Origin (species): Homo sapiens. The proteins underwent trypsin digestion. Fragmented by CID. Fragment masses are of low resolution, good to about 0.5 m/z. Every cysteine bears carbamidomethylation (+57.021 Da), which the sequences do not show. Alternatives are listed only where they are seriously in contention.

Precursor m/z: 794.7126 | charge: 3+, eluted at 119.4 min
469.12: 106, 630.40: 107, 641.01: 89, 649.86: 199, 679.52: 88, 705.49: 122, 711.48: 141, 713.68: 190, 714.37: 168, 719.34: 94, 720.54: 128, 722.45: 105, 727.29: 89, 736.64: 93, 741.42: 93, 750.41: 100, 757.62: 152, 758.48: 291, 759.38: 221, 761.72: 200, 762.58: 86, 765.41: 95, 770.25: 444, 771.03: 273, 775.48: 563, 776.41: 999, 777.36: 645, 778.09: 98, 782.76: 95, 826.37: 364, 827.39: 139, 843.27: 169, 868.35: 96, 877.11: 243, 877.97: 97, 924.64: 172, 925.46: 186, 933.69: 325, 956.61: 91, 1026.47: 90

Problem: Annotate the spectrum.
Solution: 469.12 y(3), 630.40 b(6), 649.86 y(11) 2+, 711.48 y(5), 727.29 b(7)-NH3, 770.25 y(13) 2+ or b(15)-H2O 2+, 826.37 y(6), 827.39 y(6) M+1, 843.27 b(8), 877.11 y(15) 2+, 925.46 y(7), 933.69 y(16) 2+, 956.61 b(9), 1026.47 y(8)

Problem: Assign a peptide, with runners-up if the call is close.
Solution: SSNEVLNVIQGNTTVDELM(+15.99)M(+15.99)R, very strong

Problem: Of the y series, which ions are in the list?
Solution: y3, y5, y6, y7, y8, y11, y15 and y16.

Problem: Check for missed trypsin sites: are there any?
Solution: No, none.